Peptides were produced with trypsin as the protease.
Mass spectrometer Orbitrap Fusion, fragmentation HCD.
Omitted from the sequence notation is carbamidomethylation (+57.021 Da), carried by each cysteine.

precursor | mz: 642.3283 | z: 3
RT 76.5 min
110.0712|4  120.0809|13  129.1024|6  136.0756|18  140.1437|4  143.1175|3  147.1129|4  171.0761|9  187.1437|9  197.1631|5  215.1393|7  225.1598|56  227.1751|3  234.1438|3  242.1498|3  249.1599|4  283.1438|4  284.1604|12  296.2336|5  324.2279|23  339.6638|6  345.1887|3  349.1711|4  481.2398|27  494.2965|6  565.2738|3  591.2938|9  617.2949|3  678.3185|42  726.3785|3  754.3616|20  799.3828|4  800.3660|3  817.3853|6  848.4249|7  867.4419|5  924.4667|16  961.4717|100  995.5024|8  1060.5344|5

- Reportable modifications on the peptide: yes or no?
  No reportable modification.

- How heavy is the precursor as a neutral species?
  The expression (m/z − 1.00728) × 3 evaluates to 1923.963 Da.

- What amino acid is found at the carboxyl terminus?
  Lysine (K)

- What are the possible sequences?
  1. TLLQGSGCLAGIYLEDSK [almost certain, 99%]

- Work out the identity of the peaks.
  147.11 is y1; 234.14 is y2; 349.17 is y3; 591.29 is y5; 754.36 is y6; 867.44 is y7; 924.47 is y8; 995.50 is y9; 799.38 is y15++; 215.14 is b2; 817.39 is b8; 129.10 is y1-H2O; 800.37 is b8-NH3; 187.14 is a2; 242.15 is int LAG; 136.08 is imm. Y

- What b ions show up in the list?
  b2 and b8.